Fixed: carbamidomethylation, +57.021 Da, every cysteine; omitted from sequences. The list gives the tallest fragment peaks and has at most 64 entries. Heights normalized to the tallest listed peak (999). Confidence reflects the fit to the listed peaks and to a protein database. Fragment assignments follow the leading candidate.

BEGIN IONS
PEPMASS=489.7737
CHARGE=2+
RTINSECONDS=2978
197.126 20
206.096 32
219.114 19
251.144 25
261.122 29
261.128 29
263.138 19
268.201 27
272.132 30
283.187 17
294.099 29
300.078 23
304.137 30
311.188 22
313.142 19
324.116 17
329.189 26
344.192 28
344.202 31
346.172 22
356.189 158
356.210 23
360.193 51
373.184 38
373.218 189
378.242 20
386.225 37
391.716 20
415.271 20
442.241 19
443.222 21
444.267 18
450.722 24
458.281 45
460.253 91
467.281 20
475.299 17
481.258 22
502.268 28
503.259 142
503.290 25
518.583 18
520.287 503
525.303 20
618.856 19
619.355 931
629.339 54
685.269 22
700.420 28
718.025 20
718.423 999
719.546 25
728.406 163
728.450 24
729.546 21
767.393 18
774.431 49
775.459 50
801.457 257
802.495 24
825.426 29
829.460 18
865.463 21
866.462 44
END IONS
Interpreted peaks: 373.218 [y(3)+ +PTR], 520.287 [y(4)+ +F], 619.355 [y(5)+ +V], 718.423 [y(6)+ +V], 865.463 [y(7)+ +M[+15.9949]], 261.128 [b(2)+ +LM[+15.9949]], 360.193 [b(3)+ +V], 356.189 [y(3)-NH3+], 503.259 [y(4)-NH3+], 801.457 [y(7)-CH4SO+], 481.258 [precursor-NH3++], 346.172 [int FPT]
Best hit: LM[+15.9949]VVFPTR
Estimated probability: 99%
Formula: C45H75N11O11S | Monoisotopic mass: 977.5368 Da | Bonds covered: 5 of 7 | Protein: Cystein proteinase inhibitor protein salarin (salarin, Q70SU8) | Protein positions: 178-185 | Precursor neutral mass: 977.533 Da | Residues the ladder does not order: P6-R8

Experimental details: The digesting enzyme was trypsin. MS/MS acquired on timsTOF Pro.